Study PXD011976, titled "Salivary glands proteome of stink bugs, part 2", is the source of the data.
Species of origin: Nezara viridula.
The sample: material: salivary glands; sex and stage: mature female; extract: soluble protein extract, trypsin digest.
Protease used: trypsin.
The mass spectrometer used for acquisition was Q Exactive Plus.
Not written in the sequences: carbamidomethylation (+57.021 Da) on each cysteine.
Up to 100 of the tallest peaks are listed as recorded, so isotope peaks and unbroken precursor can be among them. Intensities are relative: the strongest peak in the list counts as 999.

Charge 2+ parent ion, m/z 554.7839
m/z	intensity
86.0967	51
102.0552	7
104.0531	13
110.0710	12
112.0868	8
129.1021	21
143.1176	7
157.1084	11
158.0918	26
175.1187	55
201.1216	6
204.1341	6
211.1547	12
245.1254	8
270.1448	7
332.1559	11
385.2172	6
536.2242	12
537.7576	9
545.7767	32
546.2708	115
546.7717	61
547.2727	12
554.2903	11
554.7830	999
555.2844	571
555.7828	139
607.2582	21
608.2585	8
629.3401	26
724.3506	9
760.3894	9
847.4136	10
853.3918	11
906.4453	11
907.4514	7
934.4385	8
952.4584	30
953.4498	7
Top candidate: RVEMIMSSR, 99%
Calculated mass: 1107.5529 Da | Precursor error: +0.3 ppm | Share of listed intensity explained: 93% | Backbone bonds with an ion: 7 of 8 | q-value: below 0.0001 | From protein: Class II aldolase/adducin N-terminal domain-containing protein (NEZAVI_LOCUS7569, A0A9P0H9I8) | Protein positions: 55-63 | Taxon: Nezara viridula | Neutral mass: 1107.553 Da | Stretches of unproven order: M4-I5
Identified fragments:
554.7830 p++
555.2844 p++ M+1
555.7828 p++ M+2
546.2708 p-NH3++
546.7717 p-NH3++ M+1
175.1187 y1
86.0967 L/I immonium
545.7767 p-H2O++
952.4584 y8
158.0918 y1-NH3
629.3401 b5
104.0531 M immonium
547.2727 p-NH3++ M+2
157.1084 y1-H2O
853.3918 y7
332.1559 y3-NH3
847.4136 b7
724.3506 y6
760.3894 b6
112.0868 R-NH3 immonium
934.4385 b8
245.1254 y2-NH3
102.0552 E immonium
385.2172 b3